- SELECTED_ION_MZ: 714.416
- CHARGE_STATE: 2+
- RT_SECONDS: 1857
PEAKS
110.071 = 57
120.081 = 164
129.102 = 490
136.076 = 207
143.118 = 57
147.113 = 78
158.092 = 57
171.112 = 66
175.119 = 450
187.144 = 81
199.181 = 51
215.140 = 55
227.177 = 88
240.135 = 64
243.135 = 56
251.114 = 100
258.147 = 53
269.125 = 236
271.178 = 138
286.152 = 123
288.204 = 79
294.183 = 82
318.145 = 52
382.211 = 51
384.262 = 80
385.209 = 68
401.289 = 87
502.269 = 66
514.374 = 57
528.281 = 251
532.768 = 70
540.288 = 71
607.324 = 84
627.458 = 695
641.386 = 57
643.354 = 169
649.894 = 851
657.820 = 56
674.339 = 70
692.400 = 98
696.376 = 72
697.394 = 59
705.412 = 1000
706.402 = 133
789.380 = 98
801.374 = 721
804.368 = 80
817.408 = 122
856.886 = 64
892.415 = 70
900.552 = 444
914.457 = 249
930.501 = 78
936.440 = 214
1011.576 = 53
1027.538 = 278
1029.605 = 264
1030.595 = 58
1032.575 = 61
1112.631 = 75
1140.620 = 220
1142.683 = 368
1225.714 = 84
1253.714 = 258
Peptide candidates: {"ERIEGTDLIILR": "99%"}
Mods: none; Formula: C62H110N18O20; Monoisotopic mass: 1426.8144 Da; Share of listed intensity explained: 69%; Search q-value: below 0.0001; Precursor neutral mass: 1426.817 Da; Residues whose order the peaks leave open: G5-D7
Assigned peaks:
- 158.092: y1-NH3
- 175.119: y1
- 199.181: int. LI-CO
- 215.140: int. IE-CO
- 227.177: int. LI
- 243.135: int. IE
- 269.125: b2-NH3
- 271.178: y2-NH3
- 286.152: b2
- 288.204: y2
- 382.211: b3-NH3
- 384.262: y3-NH3
- 401.289: y3
- 514.374: y4
- 528.281: b4
- 627.458: y5
- 641.386: y11-NH3++
- 649.894: y11++
- 705.412: parent-H2O++
- 801.374: b7
- 900.552: y8
- 914.457: b8
- 1011.576: y9-H2O
- 1027.538: b9
- 1029.605: y9
- 1112.631: a10
- 1140.620: b10
- 1142.683: y10
- 1225.714: a11
- 1253.714: b11

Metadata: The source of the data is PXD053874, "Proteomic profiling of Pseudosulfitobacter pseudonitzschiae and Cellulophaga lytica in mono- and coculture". Organisms in this study: Cellulophaga lytica and Pseudosulfitobacter pseudonitzschiae. Sample conditions: material: cells from agar colonies; medium: RMAR agar (1.2% agar). Digestion: trypsin. Run on Orbitrap Exploris 480, fragmented with HCD.